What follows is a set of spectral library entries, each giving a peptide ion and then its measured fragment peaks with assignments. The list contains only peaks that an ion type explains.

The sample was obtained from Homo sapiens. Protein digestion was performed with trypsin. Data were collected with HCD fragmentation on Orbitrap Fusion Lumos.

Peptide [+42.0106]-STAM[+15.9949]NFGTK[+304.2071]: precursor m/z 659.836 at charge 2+
* '213.087': 273 [b2-H2O+]
* '219.080': 48 [int. AM[+15.9949]]
* '231.098': 50 [b2+]
* '234.090': 37 [int. M[+15.9949]N-CO]
* '262.086': 222 [int. M[+15.9949]N]
* '274.140': 31 [a3+]
* '284.124': 384 [b3-H2O+]
* '302.135': 434 [b3+]
* '305.214': 100 [cleaved tag]
* '320.127': 50 [int. TAM[+15.9949]]
* '333.123': 67 [int. AM[+15.9949]N]
* '409.154': 54 [int. M[+15.9949]NF]
* '431.159': 108 [b4-H2O+]
* '434.170': 54 [int. TAM[+15.9949]N]
* '449.170': 125 [b4+]
* '451.320': 528 [y1+]
* '499.214': 31 [b5-CH4SO+]
* '552.368': 290 [y2+]
* '563.212': 34 [b5+]
* '591.379': 119 [y3-H2O+]
* '609.389': 1000 [y3+]
* '646.283': 34 [b6-CH4SO+]
* '710.281': 43 [b6+]
* '738.446': 32 [y4-H2O+]
* '756.458': 192 [y4+]
* '853.479': 58 [y5-NH3+]
* '870.499': 177 [y5+]
* '953.537': 35 [y6-CH4SO+]
Conf.: 0.99

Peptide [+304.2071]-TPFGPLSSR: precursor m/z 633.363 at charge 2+
* '158.093': 41 [y1-NH3+]
* '175.119': 165 [y1+]
* '245.125': 37 [y2-NH3+]
* '262.151': 42 [y2+]
* '305.215': 99 [cleaved tag]
* '332.157': 76 [y3-NH3+]
* '349.183': 39 [y3+]
* '378.268': 136 [a1+]
* '406.263': 590 [b1+]
* '512.287': 51 [int. PFGPL]
* '542.293': 41 [y5-NH3+]
* '559.320': 62 [y5+]
* '599.316': 108 [y6-NH3+]
* '616.341': 104 [y6+]
* '622.390': 45 [a3+]
* '624.357': 199 [precursor-H2O++]
* '650.384': 113 [b3+]
* '707.405': 348 [b4+]
* '763.409': 41 [y7+]
* '842.451': 36 [y8-H2O+]
* '843.436': 137 [y8-NH3+]
* '860.462': 1000 [y8+]
* '889.546': 36 [a6+]
* '917.542': 91 [b6+]
* '1004.572': 45 [b7+]
Conf.: 0.99

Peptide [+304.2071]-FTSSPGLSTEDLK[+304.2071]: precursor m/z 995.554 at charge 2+
* '305.214': 307 [cleaved tag]
* '424.289': 133 [a1+]
* '451.320': 638 [y1+]
* '452.283': 558 [b1+]
* '553.331': 264 [b2+]
* '564.405': 618 [y2+]
* '585.286': 71 [int. PGLSTE]
* '622.352': 89 [b3-H2O+]
* '632.361': 86 [y9++]
* '640.364': 273 [b3+]
* '679.432': 265 [y3+]
* '699.401': 159 [a4+]
* '709.385': 166 [b4-H2O+]
* '727.396': 707 [b4+]
* '808.474': 138 [y4+]
* '881.470': 178 [b6+]
* '909.519': 142 [y5+]
* '986.549': 380 [precursor-H2O++]
* '1063.578': 61 [b8-H2O+]
* '1081.585': 146 [b8+]
* '1166.659': 72 [y8+]
* '1182.634': 67 [b9+]
* '1245.704': 80 [y9-H2O+]
* '1263.714': 1000 [y9+]
* '1311.675': 182 [b10+]
* '1350.747': 264 [y10+]
* '1426.706': 527 [b11+]
* '1437.781': 223 [y11+]
* '1538.826': 192 [y12+]
* '1539.800': 186 [b12+]
Conf.: 0.99